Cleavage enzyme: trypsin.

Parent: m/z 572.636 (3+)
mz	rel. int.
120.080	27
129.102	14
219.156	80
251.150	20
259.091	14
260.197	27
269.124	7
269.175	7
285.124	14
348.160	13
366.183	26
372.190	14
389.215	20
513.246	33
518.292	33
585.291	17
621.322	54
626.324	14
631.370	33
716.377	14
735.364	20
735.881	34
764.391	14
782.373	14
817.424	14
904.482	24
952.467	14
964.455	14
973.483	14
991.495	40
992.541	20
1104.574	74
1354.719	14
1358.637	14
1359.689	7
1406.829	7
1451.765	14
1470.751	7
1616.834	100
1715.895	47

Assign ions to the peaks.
{"y2 +LK": 260.197, "y4 +EE": 518.292, "y5 +L": 631.370, "y6 +W": 817.424, "y7 +S": 904.482, "y8 +S": 991.495, "y9 +L": 1104.574, "y10++ +H": 621.322, "y11 +L": 1354.719, "y12++ +D": 735.364, "y13 +F": 1616.834, "y1-H2O": 129.102, "y8-H2O": 973.483, "y12-H2O": 1451.765, "a2": 219.156, "precursor": 1715.895, "int. LH": 251.150, "int. EE": 259.091, "int. FDLH": 513.246, "immonium F": 120.080}

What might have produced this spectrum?
VFDLHLSSWLEELK
Confidence: 0.99
Other contenders: none close